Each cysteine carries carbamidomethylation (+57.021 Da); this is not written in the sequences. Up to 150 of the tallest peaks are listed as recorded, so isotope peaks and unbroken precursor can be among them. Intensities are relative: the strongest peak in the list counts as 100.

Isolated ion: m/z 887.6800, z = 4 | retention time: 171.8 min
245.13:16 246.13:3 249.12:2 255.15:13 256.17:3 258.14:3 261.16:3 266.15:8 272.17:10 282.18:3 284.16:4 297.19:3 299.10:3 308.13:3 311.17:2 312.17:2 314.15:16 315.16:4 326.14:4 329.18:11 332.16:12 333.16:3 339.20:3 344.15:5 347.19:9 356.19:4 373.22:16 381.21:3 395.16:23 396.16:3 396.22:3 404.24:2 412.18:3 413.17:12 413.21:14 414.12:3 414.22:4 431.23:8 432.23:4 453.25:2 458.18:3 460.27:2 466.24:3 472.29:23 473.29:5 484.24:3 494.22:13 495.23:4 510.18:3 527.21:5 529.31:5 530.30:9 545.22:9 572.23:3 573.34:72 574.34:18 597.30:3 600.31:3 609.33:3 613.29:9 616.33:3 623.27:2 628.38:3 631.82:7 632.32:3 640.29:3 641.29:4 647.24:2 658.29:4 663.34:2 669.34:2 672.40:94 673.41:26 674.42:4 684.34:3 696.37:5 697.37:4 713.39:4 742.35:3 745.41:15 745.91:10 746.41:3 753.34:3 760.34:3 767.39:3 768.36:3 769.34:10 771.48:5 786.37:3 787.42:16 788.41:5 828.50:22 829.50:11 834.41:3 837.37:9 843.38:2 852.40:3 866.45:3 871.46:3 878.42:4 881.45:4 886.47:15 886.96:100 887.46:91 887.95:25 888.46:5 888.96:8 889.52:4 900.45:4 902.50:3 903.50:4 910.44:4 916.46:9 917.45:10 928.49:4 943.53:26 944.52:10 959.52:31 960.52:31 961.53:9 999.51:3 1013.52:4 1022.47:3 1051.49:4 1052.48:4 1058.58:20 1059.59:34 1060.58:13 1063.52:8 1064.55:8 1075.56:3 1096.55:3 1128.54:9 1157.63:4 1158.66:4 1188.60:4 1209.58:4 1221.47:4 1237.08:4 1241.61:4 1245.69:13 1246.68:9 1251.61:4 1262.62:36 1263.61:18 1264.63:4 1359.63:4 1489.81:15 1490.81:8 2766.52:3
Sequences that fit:
  LDDNSIQLFGPGIQ[Deamidated]PHHCDLTNMDGVVTVTPR [60%]
  LDDNSIQLFGPGIQPHHCDLTNMDGVVTVTPR isolated at M+1 [20%]
  LDDNSIQLFGPGIQPHHCDLTN[Deamidated]MDGVVTVTPR [10%]
Protein: Afadin (AFDN, P55196) | Species: Homo sapiens | Precursor neutral mass: 3546.691 Da
Matched peaks (top candidate): 255.15 = y2-NH3, 256.17 = internal-GVV, 272.17 = y2, 311.17 = internal-SIQ-H2O, 326.14 = b3-H2O, 329.18 = internal-SIQ, 344.15 = b3, 356.19 = y3-NH3, 373.22 = y3, 458.18 = b4, 472.29 = y4, 473.29 = y4 M+1, 527.21 = b5-H2O, 545.22 = b5, 573.34 = y5, 574.34 = y5 M+1, 640.29 = b6-H2O, 641.29 = b6-NH3, 647.24 = internal-PHHCD, 658.29 = b6, 672.40 = y6, 673.41 = y6 M+1, 674.42 = y6 M+2, 768.36 = b7-H2O, 769.34 = b7-NH3, 771.48 = y7, 786.37 = b7, 828.50 = y8, 829.50 = y8 M+1, 881.45 = b8-H2O, 943.53 = y9, 1188.60 = y11, 1251.61 = y23++

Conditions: Species sampled: Homo sapiens. Sample conditions: material: colon mucosa biopsy (sigmoid); clinical group: healthy control; method: nanoLC C18, Q Exactive Plus, positive DDA, label-free. Peptides were generated by digestion with trypsin. Peptides were fragmented with HCD.